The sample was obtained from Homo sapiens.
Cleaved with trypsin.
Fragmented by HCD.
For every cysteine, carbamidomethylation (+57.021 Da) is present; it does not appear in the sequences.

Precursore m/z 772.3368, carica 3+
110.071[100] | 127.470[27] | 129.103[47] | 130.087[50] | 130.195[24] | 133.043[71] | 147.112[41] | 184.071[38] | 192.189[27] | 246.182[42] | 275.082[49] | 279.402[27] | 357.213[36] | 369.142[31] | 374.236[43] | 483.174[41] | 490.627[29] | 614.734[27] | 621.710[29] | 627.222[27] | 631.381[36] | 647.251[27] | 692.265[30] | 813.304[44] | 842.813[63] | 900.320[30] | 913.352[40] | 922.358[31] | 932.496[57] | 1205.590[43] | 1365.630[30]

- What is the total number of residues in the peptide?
  Peptide length = 19 residues.

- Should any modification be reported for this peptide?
  Yes, it is modified: carbamylation on the N-terminus.

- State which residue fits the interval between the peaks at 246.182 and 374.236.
  Between the peaks lies a gap of 128.054, matching glutamine (Q), for which the residue mass is 128.059.

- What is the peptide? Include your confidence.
    (carb)-ACAHWSGHCCLWDASVQVK	0.90

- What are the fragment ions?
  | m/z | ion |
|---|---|
| 147.112 | y1 |
| 246.182 | y2 |
| 374.236 | y3 |
| 631.381 | y6 |
| 932.496 | y8 |
| 1205.590 | y10 |
| 1365.630 | y11 |
| 275.082 | b2 |
| 483.174 | b4 |
| 813.304 | b7 |
| 692.265 | b11++ |
| 842.813 | b13++ |
| 129.103 | y1-H2O |
| 130.087 | y1-NH3 |
| 357.213 | y3-NH3 |
| 110.071 | imm H |
| 133.043 | imm C(cam) |

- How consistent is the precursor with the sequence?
  The error is +2.4 ppm relative to the theoretical m/z of 772.3349.

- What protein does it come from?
  Uromodulin (UMOD, P07911), residues 247 to 265.

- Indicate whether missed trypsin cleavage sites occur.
  None.